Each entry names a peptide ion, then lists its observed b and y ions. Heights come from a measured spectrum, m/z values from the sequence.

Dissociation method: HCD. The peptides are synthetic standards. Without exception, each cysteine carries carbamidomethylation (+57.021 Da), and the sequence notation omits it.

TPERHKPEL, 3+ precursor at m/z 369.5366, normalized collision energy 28
132.102 9 y1
199.108 6 b2
358.197 21 y3
375.206 3 b6^2
390.230 4 y6^2
423.733 4 b7^2
454.751 16 y7^2
486.292 2 y4
488.254 9 b8^2
503.277 100 y8^2
749.405 2 b6

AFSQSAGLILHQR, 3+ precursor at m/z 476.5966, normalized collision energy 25
175.119 2 y1
219.113 20 b2
220.622 2 y3^2
277.164 2 y4^2
303.178 5 y2
306.145 4 b3
333.706 2 y5^2
418.759 5 y7^2
440.236 13 y3
454.277 8 y8^2
497.793 33 y9^2
553.320 25 y4
561.823 9 y10^2
605.339 100 y11^2
666.405 10 y5
678.873 5 y12^2
779.489 2 y6
836.510 9 y7
907.547 4 y8
994.579 12 y9

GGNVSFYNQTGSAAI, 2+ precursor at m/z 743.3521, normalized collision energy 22
132.102 44 y1
203.139 100 y2
229.093 55 b3
328.162 87 b4
415.194 37 b5
519.277 43 y6
562.262 54 b6
647.336 29 y7
761.379 75 y8
924.442 62 y9
967.427 23 b9
1068.474 20 b10
1071.510 26 y10
1158.543 44 y11
1257.611 27 y12
1283.565 24 b13
1354.602 21 b14

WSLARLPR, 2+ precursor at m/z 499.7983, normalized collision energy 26
175.119 100 y1
272.172 60 y2
274.119 63 b2
363.243 37 y6^2
385.256 58 y3
406.759 16 y7^2
458.240 19 b4
612.394 14 y5
614.341 49 b5
725.478 12 y6
727.425 35 b6
824.478 47 b7

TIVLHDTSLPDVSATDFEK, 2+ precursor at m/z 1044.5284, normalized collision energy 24
147.113 11 y1
215.139 18 b2
276.155 10 y2
314.207 52 b3
423.224 28 y3
427.292 11 b4
538.251 14 y4
564.350 40 b5
679.377 18 b6
780.425 29 b7
797.368 33 y7
831.386 68 y15^2
867.457 22 b8
887.928 45 y16^2
896.436 29 y8
937.463 43 y17^2
980.541 46 b9
1108.516 100 y10
1192.621 16 b11
1221.600 21 y11
1291.689 25 b12
1308.632 16 y12
1409.679 31 y13
1524.706 43 y14
1550.806 12 b15
1661.765 26 y15

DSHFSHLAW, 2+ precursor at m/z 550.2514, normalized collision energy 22
205.097 28 y1
276.134 27 y2
340.125 7 b3
356.146 6 b6^2
389.218 3 y3
412.688 29 b7^2
448.206 100 b8^2
449.222 23 y7^2
487.194 4 b4
492.738 11 y8^2
526.277 1 y4
574.226 2 b5
613.309 4 y5
711.284 12 b6
760.378 7 y6
824.369 20 b7
895.406 24 b8

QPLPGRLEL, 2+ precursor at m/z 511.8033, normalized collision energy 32
132.102 8 y1
294.179 3 y5^2
325.193 1 b6^2
339.203 5 b3
342.706 54 y6^2
446.256 27 b8^2
530.330 2 y4
587.351 20 y5
684.404 100 y6
797.488 40 y7
894.541 3 y8

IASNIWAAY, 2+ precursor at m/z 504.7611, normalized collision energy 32
182.081 100 y1
185.128 10 b2
253.118 37 y2
386.203 20 b4
499.287 16 b5
685.367 10 b6
756.404 12 b7
827.441 5 b8

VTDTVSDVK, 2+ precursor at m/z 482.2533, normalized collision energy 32
147.113 12 y1
201.123 34 b2
246.181 36 y2
316.150 7 b3
361.208 9 y3
417.198 6 b4
448.240 32 y4
547.309 18 y5
648.356 36 y6
718.325 2 b7
763.383 100 y7
864.431 75 y8

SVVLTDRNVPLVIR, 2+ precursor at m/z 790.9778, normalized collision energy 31
175.119 35 y1
187.108 14 b2
286.176 17 b3
288.203 4 y2
387.271 2 y3
399.260 3 b4
483.814 100 y8^2
492.777 4 b9^2
541.304 6 b10^2
597.408 17 y5
597.846 5 b11^2
647.380 2 b12^2
648.393 3 y11^2
696.477 4 y6
697.928 2 y12^2
771.436 4 b7
810.520 9 y7
885.479 4 b8
984.547 12 b9
1194.684 6 b11
1293.753 8 b12
1406.837 15 b13

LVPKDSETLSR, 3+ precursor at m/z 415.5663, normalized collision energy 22
213.160 11 b2
262.151 1 y2
375.235 1 y3
468.243 4 y8^2
476.283 2 y4
516.770 100 y9^2
566.304 2 y10^2
692.357 1 y6
807.384 5 y7